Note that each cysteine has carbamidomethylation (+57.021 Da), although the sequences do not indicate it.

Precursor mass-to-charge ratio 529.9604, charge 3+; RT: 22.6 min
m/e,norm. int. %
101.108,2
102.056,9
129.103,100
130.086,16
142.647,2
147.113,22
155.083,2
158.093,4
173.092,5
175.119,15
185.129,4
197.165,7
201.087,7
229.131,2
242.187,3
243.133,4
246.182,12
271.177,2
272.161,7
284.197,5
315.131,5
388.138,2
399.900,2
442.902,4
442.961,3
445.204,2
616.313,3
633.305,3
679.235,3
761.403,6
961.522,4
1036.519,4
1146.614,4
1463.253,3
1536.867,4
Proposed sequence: KIAENASIKEEEVK
How sure: 99%
Modified residues: none
Molecular formula: C68H118N18O25
Calculated mass: 1586.8516 Da
Matched intensity: 68%
Bond coverage: 6 of 13
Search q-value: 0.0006
Protein match: Trigger factor (tig, A0AAE6M8H5)
Observed mass: 1586.859 Da
Residues the ladder does not order: K1-I2, A3-A6, S7-I8
Labelled peaks:
a1+ 101.108
E immonium 102.056
y1-H2O+ 129.103
y1-NH3+ 130.086
y1+ 147.113
b2+ 242.187
y2+ 246.182
int. ASI 272.161
int. AEN 315.131
int. EEE 388.138
y5+ 633.305
y6+ 761.403
y8+ 961.522

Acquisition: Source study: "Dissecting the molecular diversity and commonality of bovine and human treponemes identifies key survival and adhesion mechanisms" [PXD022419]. Experimental condition: material: cell pellet. The proteins were cleaved with trypsin. The data come from Q Exactive.